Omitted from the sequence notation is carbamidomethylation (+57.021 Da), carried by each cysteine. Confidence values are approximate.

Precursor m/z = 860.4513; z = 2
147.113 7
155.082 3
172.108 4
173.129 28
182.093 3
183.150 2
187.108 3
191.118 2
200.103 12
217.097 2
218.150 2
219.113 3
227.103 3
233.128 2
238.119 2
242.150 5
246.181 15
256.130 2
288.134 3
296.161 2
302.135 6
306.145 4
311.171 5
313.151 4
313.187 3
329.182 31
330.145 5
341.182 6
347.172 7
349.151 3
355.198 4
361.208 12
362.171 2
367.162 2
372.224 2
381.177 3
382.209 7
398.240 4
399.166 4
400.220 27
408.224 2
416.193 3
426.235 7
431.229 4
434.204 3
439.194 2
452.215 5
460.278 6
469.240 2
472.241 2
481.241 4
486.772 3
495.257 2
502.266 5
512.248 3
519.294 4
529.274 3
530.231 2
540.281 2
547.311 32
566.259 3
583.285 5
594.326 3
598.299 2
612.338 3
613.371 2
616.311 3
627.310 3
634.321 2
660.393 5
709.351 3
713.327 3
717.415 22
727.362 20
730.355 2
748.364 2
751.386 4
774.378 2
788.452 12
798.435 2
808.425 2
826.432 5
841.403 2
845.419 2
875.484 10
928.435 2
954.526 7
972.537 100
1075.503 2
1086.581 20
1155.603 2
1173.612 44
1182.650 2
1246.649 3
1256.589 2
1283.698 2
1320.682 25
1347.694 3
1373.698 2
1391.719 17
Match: SLQAFSNPSAGISVDVK
Confidence: 0.99
Mods: none
Chemical formula: C75H122N20O26
Precursor error: +2.4 ppm
Bonds covered: 13 of 16
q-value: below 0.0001
Organism: Mus musculus
Precursor neutral mass: 1718.888 Da
Stretches of unproven order: S1-Q3, F5-S6
Marked peaks:
mz,ion
147.113,y1
172.108,QA-CO internal
173.129,a2
187.108,SV internal
191.118,AF-CO internal
200.103,QA internal
219.113,AF internal
238.119,PSA-H2O internal
242.150,LQ internal
246.181,y2
256.130,PSA internal
288.134,AFS-H2O internal
302.135,SVD internal
306.145,AFS internal
311.171,b3-H2O
313.151,PSAG internal
313.187,LQA internal
329.182,b3
347.172,QAF internal
349.151,FSN internal
361.208,y3
372.224,a4
382.209,b4-H2O
400.220,b4
426.235,PSAGI internal
434.204,QAFS internal
460.278,y4
486.772,y10²⁺
529.274,b5-H2O
547.311,y5
616.311,b6-H2O
634.321,b6
660.393,y6
717.415,y7
730.355,b7-H2O
748.364,b7
751.386,y15-H2O²⁺
788.452,y8
808.425,y16-NH3²⁺
845.419,b8
875.484,y9
954.526,y10-H2O
972.537,y10
1086.581,y11
1155.603,y12-H2O
1320.682,y13
1373.698,y14-H2O
1391.719,y14

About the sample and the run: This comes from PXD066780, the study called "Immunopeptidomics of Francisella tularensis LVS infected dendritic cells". These are peptides measured without any protease digest. Instrument used: Q Exactive.